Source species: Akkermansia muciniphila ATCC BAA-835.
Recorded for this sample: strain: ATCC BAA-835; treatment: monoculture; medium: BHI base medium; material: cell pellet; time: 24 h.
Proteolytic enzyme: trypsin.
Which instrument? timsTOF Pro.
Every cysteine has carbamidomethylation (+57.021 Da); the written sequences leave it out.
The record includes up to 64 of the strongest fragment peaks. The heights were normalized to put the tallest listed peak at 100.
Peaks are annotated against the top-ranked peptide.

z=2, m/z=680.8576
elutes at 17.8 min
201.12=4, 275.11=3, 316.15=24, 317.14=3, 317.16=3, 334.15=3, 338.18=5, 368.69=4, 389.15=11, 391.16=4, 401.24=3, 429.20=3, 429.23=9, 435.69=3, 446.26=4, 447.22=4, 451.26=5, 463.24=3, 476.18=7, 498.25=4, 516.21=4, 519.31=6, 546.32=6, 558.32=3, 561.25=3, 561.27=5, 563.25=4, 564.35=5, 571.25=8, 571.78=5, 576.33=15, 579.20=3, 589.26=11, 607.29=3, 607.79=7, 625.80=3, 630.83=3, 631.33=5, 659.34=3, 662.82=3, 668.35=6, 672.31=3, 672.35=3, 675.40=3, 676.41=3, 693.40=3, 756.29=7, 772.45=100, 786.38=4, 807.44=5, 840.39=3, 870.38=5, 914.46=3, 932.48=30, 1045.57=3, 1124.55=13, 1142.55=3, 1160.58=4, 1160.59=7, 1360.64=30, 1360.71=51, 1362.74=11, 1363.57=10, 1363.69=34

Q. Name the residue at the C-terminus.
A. K (lysine).

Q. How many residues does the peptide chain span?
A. 13 residues long.

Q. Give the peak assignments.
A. b2 (201.12) | b3 (316.15) | internal DLC (389.15) | b4 (429.23) | y5 (519.31) | y6-18 (558.32) | a5 (561.27) | b5-18 (571.25) | y6 (576.33) | b5 (589.26) | precursor-17^2 (672.35) | y7 (675.40) | y8 (772.45) | y9-18 (914.46) | y9 (932.48) | y10 (1045.57) | y11 (1160.59) | precursor (1360.71)

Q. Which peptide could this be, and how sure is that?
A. TVDLCPVGALTSK [0.99]